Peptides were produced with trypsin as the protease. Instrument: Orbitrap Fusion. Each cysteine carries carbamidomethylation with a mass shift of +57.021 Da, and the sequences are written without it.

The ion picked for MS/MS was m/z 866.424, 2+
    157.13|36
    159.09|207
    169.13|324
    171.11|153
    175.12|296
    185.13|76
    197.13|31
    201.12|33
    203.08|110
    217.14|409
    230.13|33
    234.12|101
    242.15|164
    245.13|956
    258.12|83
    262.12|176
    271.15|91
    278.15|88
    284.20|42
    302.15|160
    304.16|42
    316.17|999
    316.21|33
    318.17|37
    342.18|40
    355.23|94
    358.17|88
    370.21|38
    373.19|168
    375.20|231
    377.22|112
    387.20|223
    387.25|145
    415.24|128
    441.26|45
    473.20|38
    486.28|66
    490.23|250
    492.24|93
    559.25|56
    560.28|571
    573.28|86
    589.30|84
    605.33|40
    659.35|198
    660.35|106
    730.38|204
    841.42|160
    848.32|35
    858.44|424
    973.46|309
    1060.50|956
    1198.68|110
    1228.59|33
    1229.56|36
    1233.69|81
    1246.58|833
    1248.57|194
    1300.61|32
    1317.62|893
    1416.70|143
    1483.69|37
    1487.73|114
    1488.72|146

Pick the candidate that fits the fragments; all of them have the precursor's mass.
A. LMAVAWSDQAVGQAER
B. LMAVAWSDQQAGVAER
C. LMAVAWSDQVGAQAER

Answer: A, LMAVAWSDQAVGQAER. Matches among the b and y ions: 17 for A, 15 for B and 15 for C.

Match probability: 0.99
Explained peaks:
m/z 159.09: immonium W
m/z 171.11: internal AV
m/z 175.12: y1
m/z 203.08: internal MA
m/z 217.14: a2
m/z 230.13: internal AW-CO
m/z 242.15: internal AVA
m/z 245.13: b2
m/z 258.12: internal AW
m/z 302.15: internal MAV
m/z 304.16: y2
m/z 316.17: b3
m/z 358.17: y3-NH3
m/z 373.19: internal MAVA
m/z 375.20: y3
m/z 415.24: b4
m/z 486.28: b5
m/z 560.28: y5
m/z 659.35: y6
m/z 730.38: y7
m/z 841.42: y8-NH3
m/z 858.44: y8
m/z 973.46: y9
m/z 1060.50: y10
m/z 1229.56: y11-NH3
m/z 1246.58: y11
m/z 1317.62: y12
m/z 1416.70: y13
m/z 1487.73: y14
m/z 1488.72: y14 13C